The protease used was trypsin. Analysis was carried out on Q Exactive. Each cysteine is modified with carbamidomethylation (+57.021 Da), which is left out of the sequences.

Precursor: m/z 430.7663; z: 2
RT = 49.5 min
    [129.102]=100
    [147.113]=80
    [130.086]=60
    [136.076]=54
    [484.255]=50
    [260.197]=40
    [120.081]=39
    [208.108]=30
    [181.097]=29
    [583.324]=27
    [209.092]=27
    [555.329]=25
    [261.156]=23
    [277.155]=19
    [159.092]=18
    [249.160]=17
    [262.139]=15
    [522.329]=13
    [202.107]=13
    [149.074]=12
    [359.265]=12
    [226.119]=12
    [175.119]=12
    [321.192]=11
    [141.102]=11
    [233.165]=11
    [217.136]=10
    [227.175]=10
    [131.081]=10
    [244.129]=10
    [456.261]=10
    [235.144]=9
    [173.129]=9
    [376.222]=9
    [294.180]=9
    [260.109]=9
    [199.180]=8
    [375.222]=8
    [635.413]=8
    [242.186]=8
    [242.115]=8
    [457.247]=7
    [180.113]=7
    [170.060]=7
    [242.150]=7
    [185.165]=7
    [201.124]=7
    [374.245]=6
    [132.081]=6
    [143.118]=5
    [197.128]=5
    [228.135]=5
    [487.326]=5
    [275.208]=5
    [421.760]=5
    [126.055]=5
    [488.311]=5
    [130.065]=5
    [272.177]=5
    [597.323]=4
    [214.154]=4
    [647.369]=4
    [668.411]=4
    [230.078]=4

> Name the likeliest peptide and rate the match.
QPLYVLK (very high)

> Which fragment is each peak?
m/z 129.102: y1-H2O
m/z 130.086: y1-NH3
m/z 136.076: immonium Y
m/z 147.113: y1
m/z 208.108: b2-H2O
m/z 209.092: b2-NH3
m/z 226.119: b2
m/z 242.186: y2-H2O
m/z 249.160: int(LY-CO)
m/z 260.197: y2
m/z 277.155: int(LY)
m/z 321.192: b3-H2O
m/z 359.265: y3
m/z 376.222: int(LYV)
m/z 421.760: p-H2O++
m/z 484.255: b4-H2O
m/z 522.329: y4
m/z 583.324: b5-H2O
m/z 635.413: y5

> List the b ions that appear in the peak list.
b2.

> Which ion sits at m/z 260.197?
mz=260.197; ion=y2; description=the last 2 residues (LK), charge 1+

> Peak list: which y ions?
y1, y2, y3, y4 and y5.

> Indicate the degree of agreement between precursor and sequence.
m/z (calc) = 430.7656; error = +1.5 ppm.